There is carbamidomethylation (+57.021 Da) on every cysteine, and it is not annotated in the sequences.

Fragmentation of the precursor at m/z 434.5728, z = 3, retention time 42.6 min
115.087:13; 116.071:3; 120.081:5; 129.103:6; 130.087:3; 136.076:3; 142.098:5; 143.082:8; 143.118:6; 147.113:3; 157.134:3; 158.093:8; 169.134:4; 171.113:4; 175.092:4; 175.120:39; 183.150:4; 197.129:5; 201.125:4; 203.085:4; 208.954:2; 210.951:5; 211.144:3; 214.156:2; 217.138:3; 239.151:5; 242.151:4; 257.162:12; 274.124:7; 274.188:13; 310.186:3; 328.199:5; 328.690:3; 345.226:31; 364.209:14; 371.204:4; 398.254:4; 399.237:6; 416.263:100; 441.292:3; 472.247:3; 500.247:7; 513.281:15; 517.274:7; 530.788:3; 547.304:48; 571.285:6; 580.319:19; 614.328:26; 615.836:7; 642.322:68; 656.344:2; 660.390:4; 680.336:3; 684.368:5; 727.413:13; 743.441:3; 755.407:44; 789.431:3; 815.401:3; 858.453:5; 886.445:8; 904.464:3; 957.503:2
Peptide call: AAVRDELMAAVR (almost certain)
Calculated mass: 1300.6922 Da; Source protein: 26S proteasome non-ATPase regulatory subunit 6 (PSMD6, Q15008); Residues: 35-46; Species: Homo sapiens
Labelled peaks: 175.120 y1, 274.188 y2, 345.226 y3, 416.263 y4, 547.304 y5, 660.390 y6, 789.431 y7, 904.464 y8, 530.788 y9++, 580.319 y10++, 615.836 y11++, 143.082 b2, 242.151 b3, 398.254 b4, 513.281 b5, 642.322 b6, 755.407 b7, 886.445 b8, 158.093 y1-NH3, 257.162 y2-NH3, 328.199 y3-NH3, 399.237 y4-NH3, 115.087 a2, 214.156 a3, 614.328 a6, 727.413 a7, 858.453 a8, 143.118 int(AV-CO), 171.113 int(AV), 175.092 int(MA-CO), 203.085 int(MA), 274.124 int(MAA), 371.204 int(VRD), 500.247 int(VRDE)

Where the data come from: The biological source of the sample is Homo sapiens. The fragments were produced by HCD.